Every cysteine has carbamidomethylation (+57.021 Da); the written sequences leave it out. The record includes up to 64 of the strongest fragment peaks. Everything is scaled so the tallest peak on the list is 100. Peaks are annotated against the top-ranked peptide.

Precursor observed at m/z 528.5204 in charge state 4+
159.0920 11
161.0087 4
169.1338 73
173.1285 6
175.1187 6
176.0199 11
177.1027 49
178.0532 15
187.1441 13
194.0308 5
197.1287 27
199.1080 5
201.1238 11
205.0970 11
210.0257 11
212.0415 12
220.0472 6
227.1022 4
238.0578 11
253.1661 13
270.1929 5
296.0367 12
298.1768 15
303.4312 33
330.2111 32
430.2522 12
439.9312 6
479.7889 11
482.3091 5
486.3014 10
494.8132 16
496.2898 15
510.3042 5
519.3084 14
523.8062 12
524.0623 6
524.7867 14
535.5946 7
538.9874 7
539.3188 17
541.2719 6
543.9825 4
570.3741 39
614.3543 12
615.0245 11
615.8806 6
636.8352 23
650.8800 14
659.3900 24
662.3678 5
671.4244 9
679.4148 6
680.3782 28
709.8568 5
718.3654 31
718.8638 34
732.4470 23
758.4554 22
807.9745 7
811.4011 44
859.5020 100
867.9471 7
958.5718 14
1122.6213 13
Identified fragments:
  175.1187 y(1)
  524.7867 y(9)²⁺
  636.8352 y(11)²⁺
  718.3654 y(12)²⁺
  811.4011 y(13)²⁺
  541.2719 y(13)³⁺
  867.9471 y(14)²⁺
  205.0970 b(2)
  709.8568 y(12)-NH3²⁺
  177.1027 a(2)
  159.0920 immonium W
  718.8638 y(12)²⁺+i
Candidate peptides: {"GFATLWYSHPRKYGQGSR": "fairly confident, 90%"}
Modifications: none | Mass error: +1.3 ppm | Bond coverage: 7 of 17 | Protein: Small ribosomal subunit protein uS14 (Dvir\GJ26402, A0A0Q9WHE8) | Species: Drosophila virilis | Neutral mass: 2110.052 Da

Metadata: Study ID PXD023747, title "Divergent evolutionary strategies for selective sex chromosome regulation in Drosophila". Source organism: Drosophila virilis. Recorded for this sample: treatment: FLAG pull-down of MSL2vir-FLAG; extract: anti-FLAG affinity purification, on-bead tryptic digest. The protease here was trypsin. Mass spectrometer: Q Exactive HF. Fragmentation method: HCD.